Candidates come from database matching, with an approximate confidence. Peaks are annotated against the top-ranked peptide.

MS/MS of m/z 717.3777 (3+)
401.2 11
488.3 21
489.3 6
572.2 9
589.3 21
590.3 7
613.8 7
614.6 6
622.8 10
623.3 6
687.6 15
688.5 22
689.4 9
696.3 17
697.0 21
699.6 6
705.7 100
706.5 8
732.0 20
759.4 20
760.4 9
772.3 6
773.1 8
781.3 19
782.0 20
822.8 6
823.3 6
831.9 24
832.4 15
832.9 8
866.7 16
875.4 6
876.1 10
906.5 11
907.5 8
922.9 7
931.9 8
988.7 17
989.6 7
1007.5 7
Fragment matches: [(401.2, "y3"), (488.3, "y4"), (589.3, "y5"), (688.5, "y6"), (759.4, "y7"), (906.5, "y8"), (1007.5, "y9"), (622.8, "b12^2"), (696.3, "b13^2"), (732.0, "b14^2"), (831.9, "b16^2"), (875.4, "b17^2"), (931.9, "b18^2"), (988.7, "b19^2"), (613.8, "b12-18^2"), (772.3, "b15-18^2"), (922.9, "b18-18^2"), (572.2, "b5 or b11^2"), (489.3, "y4+i"), (590.3, "y5+i"), (689.4, "y6+i"), (760.4, "y7+i"), (907.5, "y8+i")]
Peptide: ASRQEPSQGTTTFAVTSILR (secure, 99%)
PTMs: none
Molecular formula: C91H152N28O32
Monoisotopic mass: 2149.1127 Da
Precursor mass error: -0.7 ppm
Share of listed intensity explained: 51%
Cleavages seen: 9 of 19
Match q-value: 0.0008
Protein: Immunoglobulin heavy constant alpha 1 (IGHA1, P01876)
Location: 280-299
Species: Homo sapiens
Neutral mass: 2149.111 Da

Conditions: Species: Homo sapiens. The sample was digested using trypsin. MS used: LTQ Orbitrap Velos. Fragment tolerance: 0.5 m/z.